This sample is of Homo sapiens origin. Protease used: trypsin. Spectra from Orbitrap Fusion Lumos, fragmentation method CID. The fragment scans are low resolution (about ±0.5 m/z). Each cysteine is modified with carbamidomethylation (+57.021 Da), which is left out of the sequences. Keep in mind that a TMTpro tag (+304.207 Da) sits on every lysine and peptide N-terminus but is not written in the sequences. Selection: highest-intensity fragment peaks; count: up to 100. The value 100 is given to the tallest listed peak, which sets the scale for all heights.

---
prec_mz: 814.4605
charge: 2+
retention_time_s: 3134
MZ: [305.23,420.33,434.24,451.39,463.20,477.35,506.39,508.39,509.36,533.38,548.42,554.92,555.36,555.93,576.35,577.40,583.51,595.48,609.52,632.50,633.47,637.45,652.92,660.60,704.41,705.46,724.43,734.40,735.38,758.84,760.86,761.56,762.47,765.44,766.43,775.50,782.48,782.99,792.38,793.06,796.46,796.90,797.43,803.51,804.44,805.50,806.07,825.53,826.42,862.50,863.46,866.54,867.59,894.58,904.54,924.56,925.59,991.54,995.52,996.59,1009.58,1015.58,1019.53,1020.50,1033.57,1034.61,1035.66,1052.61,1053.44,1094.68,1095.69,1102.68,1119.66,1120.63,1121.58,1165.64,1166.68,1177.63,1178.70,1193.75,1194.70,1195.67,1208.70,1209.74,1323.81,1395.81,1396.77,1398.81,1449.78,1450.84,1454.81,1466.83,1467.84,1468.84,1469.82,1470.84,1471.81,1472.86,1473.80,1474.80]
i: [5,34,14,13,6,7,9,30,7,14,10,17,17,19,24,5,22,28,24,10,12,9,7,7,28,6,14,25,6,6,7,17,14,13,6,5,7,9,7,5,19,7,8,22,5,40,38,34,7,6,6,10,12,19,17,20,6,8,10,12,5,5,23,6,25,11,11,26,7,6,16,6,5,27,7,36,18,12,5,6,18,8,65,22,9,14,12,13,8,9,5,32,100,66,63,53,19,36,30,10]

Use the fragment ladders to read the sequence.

With a charge of 2+, the precursor at m/z 814.4605 amounts to 1626.906 Da as a neutral molecule.

We read the y series from the C-terminus, starting from water plus a proton (19.018):
y1 451.39: +432.37 = K(+304.21)
y2 508.39: +57.00 = G
y3 595.48: +87.09 = S
y4 724.43: +128.95 = E
y5 825.53: +101.10 = T
y6 924.56: +99.03 = V
y7 1052.61: +128.05 = Q
y ion 1208.70: +156.09 = possibly R, or G + V (order not shown)
From the final y ion to the full peptide (MH+): 419.21 = D with the terminal +304.21

b-ion ladder, read starting at the N-terminus, from a single proton (1.007):
b1 420.33: +419.32 = D with the terminal +304.21
b2 477.35: +57.02 = G
b3 576.35: +99.00 = V
b4 704.41: +128.06 = Q
b5 803.51: +99.10 = V
b6 904.54: +101.03 = T
b7 1033.57: +129.03 = E
b8 1120.63: +87.06 = S
b9 1177.63: +57.00 = G
Last b ion to whole peptide (MH+, less water): 432.27 = K(+304.21)

The matched peptide is DGVQVTESGK, calculated mass 1626.907 Da.

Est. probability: 0.99
Marked peaks: 1208.70 y9 | 805.50 precursor-H2O++ | 825.53 y5 | 420.33 b1 | 508.39 y2 | 595.48 y3 | 704.41 b4 | 1120.63 b8 | 1052.61 y7 | 1033.57 b7 | 576.35 b3 | 1209.74 y9 isotope | 803.51 b5 | 924.56 y6 | 904.54 b6 | 724.43 y4 | 451.39 y1 | 1177.63 b9 | 548.42 a3 | 477.35 b2 | 1121.58 b8 isotope | 826.42 y5 isotope | 1053.44 y7 isotope | 509.36 y2 isotope | 1102.68 b8-H2O | 925.59 y6 isotope | 705.46 b4 isotope | 1015.58 b7-H2O | 775.50 a5 | 1178.70 b9 isotope | 804.44 b5 isotope